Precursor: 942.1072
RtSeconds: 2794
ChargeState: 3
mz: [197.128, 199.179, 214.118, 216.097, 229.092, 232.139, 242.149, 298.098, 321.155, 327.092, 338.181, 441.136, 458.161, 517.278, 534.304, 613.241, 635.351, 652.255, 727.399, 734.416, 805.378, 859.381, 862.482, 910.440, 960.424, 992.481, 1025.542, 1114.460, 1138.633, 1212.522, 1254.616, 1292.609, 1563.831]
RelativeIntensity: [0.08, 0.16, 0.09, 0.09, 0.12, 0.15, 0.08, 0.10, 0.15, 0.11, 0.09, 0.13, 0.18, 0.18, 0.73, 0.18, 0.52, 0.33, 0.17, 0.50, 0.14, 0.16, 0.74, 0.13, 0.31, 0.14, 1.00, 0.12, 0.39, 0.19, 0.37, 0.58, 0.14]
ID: QATAHC[+57.0215]PNSYVNNNDIYQVTPVYR (90%)
Monoisotopic mass: 2823.3035 Da
Precursor error: -1.3 ppm
Cleavages seen: 7 of 23
Protein: Tubulointerstitial nephritis antigen-like (TINAGL1, Q9GZM7)
Taxon: Homo sapiens
Order not shown by the fragments: Q1-D15, P21-V22, Y23-R24
Annotated peaks: 338.181 [y2]; 534.304 [y4]; 635.351 [y5]; 734.416 [y6]; 862.482 [y7]; 1025.542 [y8]; 1138.633 [y9]; 321.155 [y2-NH3]; 517.278 [y4-NH3]; 652.255 [b6-NH3]; 1212.522 [b11-NH3]; 197.128 [int. PV]; 214.118 [int. VN]; 229.092 [int. NN]; 298.098 [int. HC[+57.0215]]; 458.161 [int. NNND]

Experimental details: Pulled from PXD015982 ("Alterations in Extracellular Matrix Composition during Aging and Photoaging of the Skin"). Species: Homo sapiens. Enzymatic digestion was performed using trypsin. Mass spectrometer used: LTQ Orbitrap Velos.